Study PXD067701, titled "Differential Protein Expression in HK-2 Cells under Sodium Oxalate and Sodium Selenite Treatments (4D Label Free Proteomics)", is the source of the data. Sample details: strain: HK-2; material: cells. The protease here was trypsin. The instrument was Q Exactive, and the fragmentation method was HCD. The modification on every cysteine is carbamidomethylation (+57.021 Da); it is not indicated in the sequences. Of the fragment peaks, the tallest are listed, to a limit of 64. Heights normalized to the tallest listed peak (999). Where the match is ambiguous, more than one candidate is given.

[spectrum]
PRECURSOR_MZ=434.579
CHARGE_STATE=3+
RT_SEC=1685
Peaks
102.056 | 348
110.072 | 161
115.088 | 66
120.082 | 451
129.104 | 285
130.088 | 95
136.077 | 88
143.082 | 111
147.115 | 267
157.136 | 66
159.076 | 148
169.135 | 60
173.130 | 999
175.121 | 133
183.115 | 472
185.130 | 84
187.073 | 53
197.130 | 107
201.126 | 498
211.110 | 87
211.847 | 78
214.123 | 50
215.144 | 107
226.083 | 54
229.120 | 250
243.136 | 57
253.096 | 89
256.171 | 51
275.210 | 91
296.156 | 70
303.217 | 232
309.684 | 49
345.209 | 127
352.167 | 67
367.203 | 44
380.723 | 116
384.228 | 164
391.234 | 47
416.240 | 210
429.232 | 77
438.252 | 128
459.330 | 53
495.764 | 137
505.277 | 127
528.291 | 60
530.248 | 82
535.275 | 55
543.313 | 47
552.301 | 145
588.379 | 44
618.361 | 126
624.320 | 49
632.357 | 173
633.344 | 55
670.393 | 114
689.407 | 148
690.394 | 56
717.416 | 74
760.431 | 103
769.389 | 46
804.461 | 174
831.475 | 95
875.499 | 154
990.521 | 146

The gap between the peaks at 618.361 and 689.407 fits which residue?
gap=71.046; residue=alanine (A); residue mass=71.037

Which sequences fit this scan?
EVELAAALSDKR
Assignment confidence: secure

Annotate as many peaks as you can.
201.126 a2
102.056 a1
229.120 b2
303.217 y2
416.240 y8++
689.407 y6
175.121 y1
505.277 y4
618.361 y5
380.723 y7++
760.431 y7
831.475 y8
211.110 b2-H2O
309.684 y5++

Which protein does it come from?
Lamin-B2 (LMNB2, Q03252), residues 160 to 171.